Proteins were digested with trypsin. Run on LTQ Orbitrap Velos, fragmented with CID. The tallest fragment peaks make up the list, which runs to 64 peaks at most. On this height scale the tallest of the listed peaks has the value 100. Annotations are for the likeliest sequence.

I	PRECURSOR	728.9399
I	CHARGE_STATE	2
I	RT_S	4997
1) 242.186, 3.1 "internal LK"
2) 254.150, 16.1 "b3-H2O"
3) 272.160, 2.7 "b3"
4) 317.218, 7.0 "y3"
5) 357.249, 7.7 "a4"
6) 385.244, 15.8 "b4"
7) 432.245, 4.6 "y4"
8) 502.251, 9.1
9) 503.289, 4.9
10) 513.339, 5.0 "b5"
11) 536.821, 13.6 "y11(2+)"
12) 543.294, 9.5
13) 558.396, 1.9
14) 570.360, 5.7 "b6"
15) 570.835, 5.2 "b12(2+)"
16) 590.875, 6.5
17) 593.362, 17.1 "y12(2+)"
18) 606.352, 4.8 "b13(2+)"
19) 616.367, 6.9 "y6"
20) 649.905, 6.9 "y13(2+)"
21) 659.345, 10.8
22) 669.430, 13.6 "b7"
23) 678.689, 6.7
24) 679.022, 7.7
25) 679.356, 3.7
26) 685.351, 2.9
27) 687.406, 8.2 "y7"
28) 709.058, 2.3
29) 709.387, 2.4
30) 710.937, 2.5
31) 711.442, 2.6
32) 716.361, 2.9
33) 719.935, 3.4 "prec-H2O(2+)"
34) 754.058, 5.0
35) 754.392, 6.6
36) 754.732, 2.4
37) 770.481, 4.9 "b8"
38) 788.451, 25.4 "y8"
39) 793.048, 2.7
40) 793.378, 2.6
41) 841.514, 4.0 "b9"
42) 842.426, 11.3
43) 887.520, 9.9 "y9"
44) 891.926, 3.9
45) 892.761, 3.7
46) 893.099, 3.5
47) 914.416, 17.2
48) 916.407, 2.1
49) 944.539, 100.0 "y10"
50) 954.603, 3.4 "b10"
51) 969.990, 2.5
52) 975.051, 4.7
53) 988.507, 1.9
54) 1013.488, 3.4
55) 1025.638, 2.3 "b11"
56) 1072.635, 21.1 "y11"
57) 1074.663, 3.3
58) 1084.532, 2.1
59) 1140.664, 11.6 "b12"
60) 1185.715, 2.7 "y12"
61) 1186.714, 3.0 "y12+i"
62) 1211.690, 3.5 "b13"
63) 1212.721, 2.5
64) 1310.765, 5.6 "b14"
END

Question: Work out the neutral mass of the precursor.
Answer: 1455.865 Da, from (m/z − 1.00728) × 2.

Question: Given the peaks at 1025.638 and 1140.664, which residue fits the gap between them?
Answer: It works out to 115.026, which fits aspartate (D) (residue mass 115.027).

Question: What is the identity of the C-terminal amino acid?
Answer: Lysine, K.

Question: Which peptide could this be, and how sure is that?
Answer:
#1 ASILKGVTALADAVK - 99%

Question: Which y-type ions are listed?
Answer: y3, y4, y6, y7, y8, y9, y10, y11, y12 and y13.

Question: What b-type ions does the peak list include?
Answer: b3, b4, b5, b6, b7, b8, b9, b10, b11, b12, b13 and b14.

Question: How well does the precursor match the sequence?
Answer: The calculated m/z is 728.9403, so the error is -0.6 ppm.